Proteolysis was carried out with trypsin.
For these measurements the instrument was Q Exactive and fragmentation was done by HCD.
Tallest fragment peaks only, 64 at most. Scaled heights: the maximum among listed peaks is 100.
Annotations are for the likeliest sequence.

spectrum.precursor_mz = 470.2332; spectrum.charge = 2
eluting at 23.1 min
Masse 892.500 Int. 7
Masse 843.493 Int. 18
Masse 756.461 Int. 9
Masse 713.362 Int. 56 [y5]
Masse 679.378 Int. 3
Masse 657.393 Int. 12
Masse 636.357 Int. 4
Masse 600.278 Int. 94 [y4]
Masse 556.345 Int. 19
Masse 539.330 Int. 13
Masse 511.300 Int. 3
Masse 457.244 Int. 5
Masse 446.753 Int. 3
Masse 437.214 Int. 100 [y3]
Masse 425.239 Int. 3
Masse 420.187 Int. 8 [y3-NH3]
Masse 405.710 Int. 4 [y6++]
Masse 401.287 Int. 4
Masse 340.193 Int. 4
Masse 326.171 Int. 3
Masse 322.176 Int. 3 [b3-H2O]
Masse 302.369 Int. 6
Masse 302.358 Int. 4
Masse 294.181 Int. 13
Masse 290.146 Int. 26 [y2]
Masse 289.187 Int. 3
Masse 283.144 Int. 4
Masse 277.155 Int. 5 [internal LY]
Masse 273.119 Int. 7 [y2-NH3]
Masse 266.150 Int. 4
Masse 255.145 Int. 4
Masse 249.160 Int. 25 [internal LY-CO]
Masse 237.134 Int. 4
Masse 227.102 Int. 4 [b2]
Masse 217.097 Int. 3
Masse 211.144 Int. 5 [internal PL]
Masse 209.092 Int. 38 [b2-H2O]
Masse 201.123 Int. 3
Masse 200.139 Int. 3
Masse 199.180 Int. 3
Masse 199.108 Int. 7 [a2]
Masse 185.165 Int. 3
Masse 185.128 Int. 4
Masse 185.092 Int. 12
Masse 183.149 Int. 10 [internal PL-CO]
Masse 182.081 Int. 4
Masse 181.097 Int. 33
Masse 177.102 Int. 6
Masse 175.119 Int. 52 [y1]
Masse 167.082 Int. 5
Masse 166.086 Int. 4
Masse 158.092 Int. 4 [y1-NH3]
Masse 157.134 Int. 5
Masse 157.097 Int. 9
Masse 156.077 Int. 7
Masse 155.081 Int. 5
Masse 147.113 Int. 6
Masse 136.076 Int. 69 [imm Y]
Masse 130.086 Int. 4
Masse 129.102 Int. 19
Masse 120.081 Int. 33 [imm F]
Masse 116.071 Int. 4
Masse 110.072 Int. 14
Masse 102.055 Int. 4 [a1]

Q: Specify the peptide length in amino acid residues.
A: 7 amino acid residues.

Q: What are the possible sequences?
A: EPLYFDR
Est. probability: 99%

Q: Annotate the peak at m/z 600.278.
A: m/z 600.278 is due to y4, that is, the last 4 residues (YFDR), charge 1+.

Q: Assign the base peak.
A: The peak at m/z 437.214 belongs to y3, i.e. the last 3 residues (FDR), charge 1+.